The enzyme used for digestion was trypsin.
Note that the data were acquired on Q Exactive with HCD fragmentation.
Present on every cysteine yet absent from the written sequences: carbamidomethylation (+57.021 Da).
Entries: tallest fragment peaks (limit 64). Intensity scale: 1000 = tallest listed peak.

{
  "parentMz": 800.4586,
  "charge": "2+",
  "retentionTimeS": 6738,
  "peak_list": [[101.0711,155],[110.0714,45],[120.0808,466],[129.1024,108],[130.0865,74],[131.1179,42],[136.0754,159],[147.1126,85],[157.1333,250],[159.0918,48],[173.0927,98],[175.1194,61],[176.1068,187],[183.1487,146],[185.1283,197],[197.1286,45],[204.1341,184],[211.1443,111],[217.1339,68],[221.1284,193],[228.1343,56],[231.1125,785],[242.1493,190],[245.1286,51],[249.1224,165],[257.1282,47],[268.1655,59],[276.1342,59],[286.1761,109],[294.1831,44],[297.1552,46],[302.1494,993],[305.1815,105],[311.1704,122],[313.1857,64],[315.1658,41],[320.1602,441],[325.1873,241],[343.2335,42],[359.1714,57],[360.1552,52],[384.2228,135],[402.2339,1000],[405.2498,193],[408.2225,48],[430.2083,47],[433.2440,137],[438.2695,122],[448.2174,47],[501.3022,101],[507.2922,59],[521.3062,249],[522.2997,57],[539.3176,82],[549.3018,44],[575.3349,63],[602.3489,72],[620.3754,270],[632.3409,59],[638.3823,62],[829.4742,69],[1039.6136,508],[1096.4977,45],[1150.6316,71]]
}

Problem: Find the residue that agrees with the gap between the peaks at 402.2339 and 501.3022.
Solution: Here the gap is 99.0683, a match for valine (V) with its residue mass of 99.0684.

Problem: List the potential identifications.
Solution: FTALQPINLTVPTGK (prob. 99%)

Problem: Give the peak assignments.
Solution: imm(Q) (101.0711); imm(F) (120.0808); y(1)-H2O (129.1024); y(1)-NH3 (130.0865); y(1) (147.1126); internal-AL-CO (157.1333); internal-TA (173.0927); internal-PI-CO (183.1487); internal-AL (185.1283); internal-VP (197.1286); y(2) (204.1341); internal-PI (211.1443); a(2) (221.1284); internal-IN (228.1343); b(2)-H2O (231.1125); internal-LQ (242.1493); b(2) (249.1224); internal-TAL-H2O (268.1655); internal-TAL (286.1761); b(3)-H2O (302.1494); y(3) (305.1815); internal-ALQ (313.1857); b(3) (320.1602); internal-PIN (325.1873); y(4)-H2O (384.2228); y(4) (402.2339); a(4) (405.2498); b(4) (433.2440); internal-PINL (438.2695); y(5) (501.3022); internal-PINLT (539.3176); y(11)-H2O++ (575.3349); y(6) (602.3489); internal-PINLTV (638.3823); y(8) (829.4742); y(10) (1039.6136)

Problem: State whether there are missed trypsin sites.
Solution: No missed cleavages.

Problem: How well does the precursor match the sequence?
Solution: Referenced to the computed m/z of 800.4589, the error is -0.3 ppm.

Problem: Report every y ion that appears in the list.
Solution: y1, y2, y3, y4, y5, y6, y8 and y10.